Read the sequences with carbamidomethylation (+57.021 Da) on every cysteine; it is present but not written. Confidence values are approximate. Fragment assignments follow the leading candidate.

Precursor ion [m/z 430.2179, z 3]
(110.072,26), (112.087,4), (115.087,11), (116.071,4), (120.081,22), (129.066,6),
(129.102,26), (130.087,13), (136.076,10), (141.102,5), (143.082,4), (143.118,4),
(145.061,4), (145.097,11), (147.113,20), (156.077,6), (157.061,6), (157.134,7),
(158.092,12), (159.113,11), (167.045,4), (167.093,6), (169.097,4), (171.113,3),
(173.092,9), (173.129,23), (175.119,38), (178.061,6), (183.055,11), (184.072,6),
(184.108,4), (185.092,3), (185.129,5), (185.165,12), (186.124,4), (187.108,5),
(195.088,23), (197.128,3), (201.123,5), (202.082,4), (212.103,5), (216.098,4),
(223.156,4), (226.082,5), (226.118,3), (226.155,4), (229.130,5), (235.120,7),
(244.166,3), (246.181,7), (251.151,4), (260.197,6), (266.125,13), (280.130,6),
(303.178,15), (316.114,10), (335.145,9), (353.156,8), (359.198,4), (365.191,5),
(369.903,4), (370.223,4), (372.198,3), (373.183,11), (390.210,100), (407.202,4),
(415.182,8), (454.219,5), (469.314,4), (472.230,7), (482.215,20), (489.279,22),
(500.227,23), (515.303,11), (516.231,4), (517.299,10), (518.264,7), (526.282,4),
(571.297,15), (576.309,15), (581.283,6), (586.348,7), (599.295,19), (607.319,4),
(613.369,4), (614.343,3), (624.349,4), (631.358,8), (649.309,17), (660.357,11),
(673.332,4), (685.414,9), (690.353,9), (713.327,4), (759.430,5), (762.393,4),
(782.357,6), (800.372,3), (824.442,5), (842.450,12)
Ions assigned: y1 at 175.119 | y3 at 303.178 | y4 at 390.210 | y5 at 489.279 | y6 at 576.309 | y7 at 690.353 | b2 at 195.088 | b3 at 266.125 | b4 at 353.156 | b5 at 500.227 | b6 at 599.295 | b8 at 800.372 | y1-NH3 at 158.092 | y2-NH3 at 229.130 | y4-H2O at 372.198 | y4-NH3 at 373.183 | y7-NH3 at 673.332 | b4-H2O at 335.145 | b5-H2O at 482.215 | b6-H2O at 581.283 | b8-H2O at 782.357 | a2 at 167.093 | a5 at 472.230 | a6 at 571.297 | int. GA at 129.066 | int. SG at 145.061 | int. SV-CO at 159.113 | int. SV-H2O at 169.097 | int. NS-H2O at 184.072 | int. SV at 187.108 | int. NS at 202.082 | int. SGA at 216.098 | imm. H at 110.072 | imm. R-NH3 at 112.087 | imm. F at 120.081
Suggested sequence: GHASFVNSVSGAR
Match probability: 99%
Calculated monoisotopic mass: 1287.6320 Da; Bonds covered: 10 of 12; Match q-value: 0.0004; Measured neutral mass: 1287.632 Da

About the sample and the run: Species listed for the study: Spodoptera frugiperda and Trichoplusia ni. The sample: strain: Sf21; material: cells; extract: tryptic peptides, high pH reversed-phase prefractionated; method: MaxQuant Andromeda peak list, HCD FTMS. Proteins were subjected to digestion with trypsin. Fragment m/z values are singly charged equivalents where a charge could be assigned, and as recorded otherwise.